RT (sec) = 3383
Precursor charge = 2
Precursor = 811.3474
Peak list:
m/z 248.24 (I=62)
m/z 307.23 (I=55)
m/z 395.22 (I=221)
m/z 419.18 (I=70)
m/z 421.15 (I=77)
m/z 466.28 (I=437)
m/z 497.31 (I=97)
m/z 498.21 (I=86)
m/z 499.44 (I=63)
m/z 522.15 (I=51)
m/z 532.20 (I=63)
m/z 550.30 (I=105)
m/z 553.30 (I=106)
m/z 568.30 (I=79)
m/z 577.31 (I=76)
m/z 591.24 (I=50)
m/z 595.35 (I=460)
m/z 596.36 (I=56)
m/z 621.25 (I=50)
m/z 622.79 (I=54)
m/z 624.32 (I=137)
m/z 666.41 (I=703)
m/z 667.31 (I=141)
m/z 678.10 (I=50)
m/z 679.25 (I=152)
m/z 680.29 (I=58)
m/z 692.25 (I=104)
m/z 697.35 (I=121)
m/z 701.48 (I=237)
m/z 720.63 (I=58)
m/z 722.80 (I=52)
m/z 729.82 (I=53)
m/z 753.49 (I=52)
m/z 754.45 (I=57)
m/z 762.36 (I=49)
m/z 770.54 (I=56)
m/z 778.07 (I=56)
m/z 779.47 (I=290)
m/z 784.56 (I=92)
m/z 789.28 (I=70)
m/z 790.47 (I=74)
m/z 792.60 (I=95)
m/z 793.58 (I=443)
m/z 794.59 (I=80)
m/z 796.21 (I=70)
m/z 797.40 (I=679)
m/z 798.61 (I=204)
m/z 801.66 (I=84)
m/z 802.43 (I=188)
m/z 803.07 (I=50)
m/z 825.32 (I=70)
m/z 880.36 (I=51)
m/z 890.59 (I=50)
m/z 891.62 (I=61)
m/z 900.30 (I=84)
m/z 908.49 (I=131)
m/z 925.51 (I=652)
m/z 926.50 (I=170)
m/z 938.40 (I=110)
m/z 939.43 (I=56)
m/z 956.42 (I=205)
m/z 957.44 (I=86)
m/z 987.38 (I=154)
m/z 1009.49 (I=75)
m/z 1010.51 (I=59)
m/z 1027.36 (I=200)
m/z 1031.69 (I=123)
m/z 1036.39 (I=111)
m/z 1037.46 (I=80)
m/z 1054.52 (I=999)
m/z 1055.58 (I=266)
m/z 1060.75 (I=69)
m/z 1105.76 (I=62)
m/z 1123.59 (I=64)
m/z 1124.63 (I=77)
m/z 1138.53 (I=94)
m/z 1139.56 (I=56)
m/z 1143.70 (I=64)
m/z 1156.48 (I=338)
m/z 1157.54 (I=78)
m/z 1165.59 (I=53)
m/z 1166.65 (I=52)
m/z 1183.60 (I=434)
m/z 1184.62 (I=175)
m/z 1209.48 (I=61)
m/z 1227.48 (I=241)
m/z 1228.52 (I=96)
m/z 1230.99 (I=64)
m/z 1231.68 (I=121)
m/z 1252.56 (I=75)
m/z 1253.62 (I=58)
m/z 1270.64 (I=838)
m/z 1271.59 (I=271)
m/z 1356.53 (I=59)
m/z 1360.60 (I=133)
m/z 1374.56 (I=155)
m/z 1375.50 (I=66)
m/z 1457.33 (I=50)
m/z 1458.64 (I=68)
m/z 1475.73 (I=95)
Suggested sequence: YGMSEEQMAEAFTK, probability 99%
Modified residues: none
Formula: C69H104N16O25S2
Theoretical neutral mass: 1620.6800 Da
Precursor mass error: +0.2 ppm
Explained intensity: 69%
Cleavages seen: 13 of 13
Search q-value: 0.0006
Protein: Diaminopimelate decarboxylase (SAMN02745229_00903, A0A1M5W4P7)
Protein's organism: Butyrivibrio fibrisolvens
Measured neutral mass: 1620.680 Da
Residues whose order the peaks leave open: none
Peak annotations: {"248.24": "y2", "395.22": "y3", "421.15": "b4-H2O", "466.28": "y4", "550.30": "b5-H2O", "568.30": "b5", "577.31": "y5-H2O", "595.35": "y5", "596.36": "y5+i", "666.41": "y6", "667.31": "y6+i", "679.25": "b6-H2O", "697.35": "b6", "701.48": "y12^2", "729.82": "y13^2", "779.47": "y7-H2O", "797.40": "y7", "802.43": "precursor-H2O^2", "825.32": "b7", "908.49": "y8-NH3", "925.51": "y8", "926.50": "y8+i", "938.40": "b8-H2O", "956.42": "b8", "957.44": "b8+i", "1009.49": "b9-H2O", "1027.36": "b9", "1054.52": "y9", "1055.58": "y9+i", "1138.53": "b10-H2O", "1156.48": "b10", "1157.54": "b10+i", "1165.59": "y10-H2O", "1183.60": "y10", "1184.62": "y10+i", "1209.48": "b11-H2O", "1227.48": "b11", "1228.52": "b11+i", "1252.56": "y11-H2O", "1270.64": "y11", "1271.59": "y11+i", "1356.53": "b12-H2O", "1374.56": "b12", "1375.50": "b12+i", "1475.73": "b13"}

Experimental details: Digestion was done with trypsin. Fragmentation by CID. Fragment tolerance: 0.5 m/z.